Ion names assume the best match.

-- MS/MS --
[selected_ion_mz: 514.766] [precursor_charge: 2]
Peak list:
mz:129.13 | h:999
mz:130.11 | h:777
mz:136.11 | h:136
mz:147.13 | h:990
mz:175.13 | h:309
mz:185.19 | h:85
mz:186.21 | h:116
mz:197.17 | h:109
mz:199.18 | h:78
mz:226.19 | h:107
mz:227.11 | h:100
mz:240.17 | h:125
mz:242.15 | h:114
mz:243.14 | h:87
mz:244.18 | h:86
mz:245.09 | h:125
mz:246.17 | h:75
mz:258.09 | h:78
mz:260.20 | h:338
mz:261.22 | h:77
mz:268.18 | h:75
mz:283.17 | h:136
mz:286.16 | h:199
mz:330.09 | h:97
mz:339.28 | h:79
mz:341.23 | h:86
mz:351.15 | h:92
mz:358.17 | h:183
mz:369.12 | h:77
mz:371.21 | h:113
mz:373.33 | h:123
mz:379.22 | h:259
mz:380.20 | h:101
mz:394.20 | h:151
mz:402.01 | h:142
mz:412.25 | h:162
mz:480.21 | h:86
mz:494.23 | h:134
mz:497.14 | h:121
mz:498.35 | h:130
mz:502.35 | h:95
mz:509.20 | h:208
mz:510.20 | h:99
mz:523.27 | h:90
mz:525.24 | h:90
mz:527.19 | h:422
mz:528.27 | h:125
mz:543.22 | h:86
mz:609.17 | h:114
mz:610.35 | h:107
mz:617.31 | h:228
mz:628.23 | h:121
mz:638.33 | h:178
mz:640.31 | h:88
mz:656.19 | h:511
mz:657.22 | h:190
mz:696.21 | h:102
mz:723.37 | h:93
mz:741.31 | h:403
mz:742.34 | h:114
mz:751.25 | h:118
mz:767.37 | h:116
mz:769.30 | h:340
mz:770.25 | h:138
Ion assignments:
| m/z | ion |
|---|---|
| 147.13 | y1 |
| 260.20 | y2 |
| 502.35 | y4 |
| 617.31 | y5 |
| 412.25 | b4 |
| 527.19 | b5 |
| 656.19 | b6 |
| 769.30 | b7 |
| 129.13 | y1-H2O |
| 242.15 | y2-H2O |
| 394.20 | b4-H2O |
| 509.20 | b5-H2O |
| 199.18 | a2 |
| 373.33 | y3 or y6^2 |
| 528.27 | b5 iso1 |
| 657.22 | b6 iso1 |
| 770.25 | b7 iso1 |
Best candidate: (-17.03)-QDGKDEIIK 99%
Modified residues: ammonia loss on the N-terminus
Elemental formula: C44H73N11O17
Calculated mass: 1027.5186 Da
Precursor neutral mass: 1027.517 Da
Order taken from the database: Q1-K4

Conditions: The sample derives from Mus musculus. The sample: material: spinal cord lysate; extract: SDS-PAGE gel slice, in-gel trypsin digest. The experiment used Orbitrap Fusion Lumos as its mass spectrometer. Low-resolution MS/MS; allow 0.5 m/z on fragment masses.